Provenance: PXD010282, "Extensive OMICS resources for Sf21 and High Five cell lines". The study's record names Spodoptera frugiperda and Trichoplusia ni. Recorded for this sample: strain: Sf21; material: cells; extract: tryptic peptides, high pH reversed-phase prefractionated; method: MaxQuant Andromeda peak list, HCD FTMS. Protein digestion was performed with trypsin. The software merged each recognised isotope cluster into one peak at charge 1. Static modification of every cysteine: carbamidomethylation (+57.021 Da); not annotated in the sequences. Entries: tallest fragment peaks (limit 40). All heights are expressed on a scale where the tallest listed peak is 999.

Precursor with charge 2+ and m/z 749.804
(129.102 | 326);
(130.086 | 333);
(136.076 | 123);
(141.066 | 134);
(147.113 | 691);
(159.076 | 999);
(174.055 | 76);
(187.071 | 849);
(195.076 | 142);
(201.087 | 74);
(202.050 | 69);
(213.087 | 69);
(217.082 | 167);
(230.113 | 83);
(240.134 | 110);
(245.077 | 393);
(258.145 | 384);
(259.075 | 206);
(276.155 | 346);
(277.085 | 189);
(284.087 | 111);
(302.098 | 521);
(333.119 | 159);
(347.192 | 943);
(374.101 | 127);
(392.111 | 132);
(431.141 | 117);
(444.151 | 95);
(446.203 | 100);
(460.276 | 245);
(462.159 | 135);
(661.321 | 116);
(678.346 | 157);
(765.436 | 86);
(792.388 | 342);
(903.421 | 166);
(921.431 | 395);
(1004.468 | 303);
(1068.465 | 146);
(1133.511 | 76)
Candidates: {"DADEM(ox)ENW(diox)IAEK": "90%"}
Modifications: oxidation on M5 and dioxidation on W8; Elemental formula: C61H91N15O27S; Bond coverage: 10 of 11; Observed mass: 1497.593 Da
Peak annotations: 129.10 -> y1-H2O; 130.09 -> y1-NH3; 147.11 -> y1; 159.08 -> a2; 187.07 -> b2; 201.09 -> AE internal; 217.08 -> DE-CO internal; 245.08 -> DE internal; 258.15 -> y2-H2O; 259.08 -> EM(ox)-H2O internal; 276.16 -> y2; 277.09 -> EM(ox) internal; 284.09 -> b3-H2O; 302.10 -> b3; 333.12 -> NW(diox) internal; 347.19 -> y3; 374.10 -> DEM(ox)-H2O internal; 392.11 -> DEM(ox) internal; 431.14 -> b4; 444.15 -> ENW(diox)-H2O internal; 446.20 -> NW(diox)I internal; 460.28 -> y4; 462.16 -> ENW(diox) internal; 661.32 -> y5-NH3; 678.35 -> y5; 792.39 -> y6; 903.42 -> y7-H2O; 921.43 -> y7; 1004.47 -> y8-CH4SO; 1068.47 -> y8; 1133.51 -> y9-CH4SO